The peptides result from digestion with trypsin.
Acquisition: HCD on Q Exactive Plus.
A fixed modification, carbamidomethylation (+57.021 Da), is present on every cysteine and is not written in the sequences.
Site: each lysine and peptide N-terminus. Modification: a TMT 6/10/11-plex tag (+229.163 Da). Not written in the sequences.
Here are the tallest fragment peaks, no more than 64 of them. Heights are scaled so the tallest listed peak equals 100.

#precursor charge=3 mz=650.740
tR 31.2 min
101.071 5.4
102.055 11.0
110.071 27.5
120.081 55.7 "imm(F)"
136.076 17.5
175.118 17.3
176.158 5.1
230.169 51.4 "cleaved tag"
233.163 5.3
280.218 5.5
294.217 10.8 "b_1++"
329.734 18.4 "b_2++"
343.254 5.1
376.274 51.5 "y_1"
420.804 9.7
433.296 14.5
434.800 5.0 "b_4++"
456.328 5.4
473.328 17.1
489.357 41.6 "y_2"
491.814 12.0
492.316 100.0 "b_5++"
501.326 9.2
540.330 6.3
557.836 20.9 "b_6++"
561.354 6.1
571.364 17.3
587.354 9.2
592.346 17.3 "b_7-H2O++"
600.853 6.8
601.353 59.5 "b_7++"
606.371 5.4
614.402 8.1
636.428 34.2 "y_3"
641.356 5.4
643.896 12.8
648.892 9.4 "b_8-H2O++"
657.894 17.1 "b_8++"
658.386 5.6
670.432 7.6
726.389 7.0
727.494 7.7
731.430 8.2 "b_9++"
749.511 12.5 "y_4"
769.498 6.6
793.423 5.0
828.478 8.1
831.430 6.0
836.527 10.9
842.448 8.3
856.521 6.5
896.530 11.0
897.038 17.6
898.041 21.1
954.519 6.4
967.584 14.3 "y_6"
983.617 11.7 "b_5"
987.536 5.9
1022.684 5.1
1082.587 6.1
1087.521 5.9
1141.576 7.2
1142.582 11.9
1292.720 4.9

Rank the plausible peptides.
KAPLDMSLFLK
Conf.: 99%

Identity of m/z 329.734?
The ion observed at m/z 329.734 is b_2++. It represents the first 2 residues (KA), charge 2+.

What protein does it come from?
Unconventional myosin-Va (MYO5A, Q02440), residues 1148 to 1158.

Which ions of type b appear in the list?
b1, b2, b4, b5, b6, b7, b8 and b9.